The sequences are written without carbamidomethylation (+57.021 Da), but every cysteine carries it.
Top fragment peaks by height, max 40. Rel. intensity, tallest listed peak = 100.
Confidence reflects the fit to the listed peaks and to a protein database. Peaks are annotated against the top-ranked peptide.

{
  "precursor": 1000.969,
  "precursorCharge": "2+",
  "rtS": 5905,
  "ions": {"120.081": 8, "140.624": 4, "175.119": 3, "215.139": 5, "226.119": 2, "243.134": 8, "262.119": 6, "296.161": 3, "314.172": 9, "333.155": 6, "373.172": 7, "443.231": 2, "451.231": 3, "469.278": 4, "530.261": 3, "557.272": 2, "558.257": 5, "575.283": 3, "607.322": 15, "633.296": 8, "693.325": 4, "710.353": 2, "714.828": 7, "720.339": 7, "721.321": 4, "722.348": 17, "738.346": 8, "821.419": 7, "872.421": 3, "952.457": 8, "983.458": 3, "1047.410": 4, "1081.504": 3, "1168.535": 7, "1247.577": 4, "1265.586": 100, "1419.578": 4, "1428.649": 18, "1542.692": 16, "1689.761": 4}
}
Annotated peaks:
imm(F)	120.081
y3	373.172
b6	469.278
y12	1419.578
Best match: GALGVAIPGCPETFEEPQE
Probability: 0.60
Measured neutral mass: 1999.923 Da

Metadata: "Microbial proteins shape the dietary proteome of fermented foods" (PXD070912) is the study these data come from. The sample: material: tempeh; extract: SDS lysate, S-Trap tryptic peptides. Peptides were produced with trypsin as the protease. Which instrument and fragmentation? Orbitrap Exploris 480 and HCD.